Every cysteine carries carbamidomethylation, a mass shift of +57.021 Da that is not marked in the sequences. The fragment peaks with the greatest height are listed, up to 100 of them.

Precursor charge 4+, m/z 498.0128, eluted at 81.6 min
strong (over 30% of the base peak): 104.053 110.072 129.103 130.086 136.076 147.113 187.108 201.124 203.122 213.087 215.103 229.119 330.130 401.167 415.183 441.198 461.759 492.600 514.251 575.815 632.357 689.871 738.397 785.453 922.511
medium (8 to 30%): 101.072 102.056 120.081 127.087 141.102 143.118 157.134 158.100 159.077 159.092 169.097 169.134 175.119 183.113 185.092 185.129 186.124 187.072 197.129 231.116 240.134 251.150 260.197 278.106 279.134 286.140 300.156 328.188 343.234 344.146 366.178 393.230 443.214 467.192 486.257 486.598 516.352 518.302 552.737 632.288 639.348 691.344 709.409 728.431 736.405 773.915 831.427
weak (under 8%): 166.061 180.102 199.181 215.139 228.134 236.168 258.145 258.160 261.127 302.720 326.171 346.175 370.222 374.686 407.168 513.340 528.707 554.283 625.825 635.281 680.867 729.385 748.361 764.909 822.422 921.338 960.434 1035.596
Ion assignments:
* 110.072 = H immonium
* 141.102 = internal-AP-CO
* 159.077 = internal-DA-CO
* 169.097 = internal-AP
* 185.092 = internal-PD-CO
* 186.124 = y(2)-H2O
* 187.072 = internal-DA
* 187.108 = y(2)-NH3
* 201.124 = a(2)
* 213.087 = internal-PD
* 215.103 = internal-DV
* 229.119 = b(2)
* 251.150 = internal-IH
* 286.140 = internal-VDA
* 326.171 = internal-PDI
* 328.188 = b(3)
* 330.130 = internal-DVD
* 344.146 = internal-DID
* 366.178 = internal-DIH
* 393.230 = y(8)(2+)
* 401.167 = internal-DVDA
* 407.168 = internal-HGPD
* 441.198 = internal-PDID
* 443.214 = b(4)
* 461.759 = y(9)(2+)
* 486.257 = a(5)
* 492.600 = y(14)(3+)
* 514.251 = b(5)
* 516.352 = y(5)
* 518.302 = y(10)(2+)
* 554.283 = internal-PDIDI
* 575.815 = y(11)(2+)
* 632.357 = y(12)(2+)
* 680.867 = y(13)-H2O(2+)
* 689.871 = y(13)(2+)
* 691.344 = internal-PDIDIH
* 728.431 = y(7)
* 729.385 = y(14)-H2O(2+)
* 738.397 = y(14)(2+)
* 764.909 = y(15)-H2O(2+)
* 773.915 = y(15)(2+)
* 785.453 = y(8)
* 822.422 = y(16)-H2O(2+)
* 831.427 = y(16)(2+)
* 922.511 = y(9)
* 1035.596 = y(10)
Possible sequences:
1) IDVDAPDIDIHGPDAKLKG: 99%
Modified residues: none
Chemical formula: C87H141N23O30
Intensity explained: 62%
Source protein: Neuroblast differentiation-associated protein AHNAK (AHNAK, Q09666)
Species: Homo sapiens
Observed mass: 1988.022 Da
Order not shown by the fragments: I1-D2, P13-D14, A15-G19

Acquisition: This one is from Homo sapiens. Conditions of this sample: material: saliva; clinical group: healthy; fraction: 3. Fragmentation = HCD.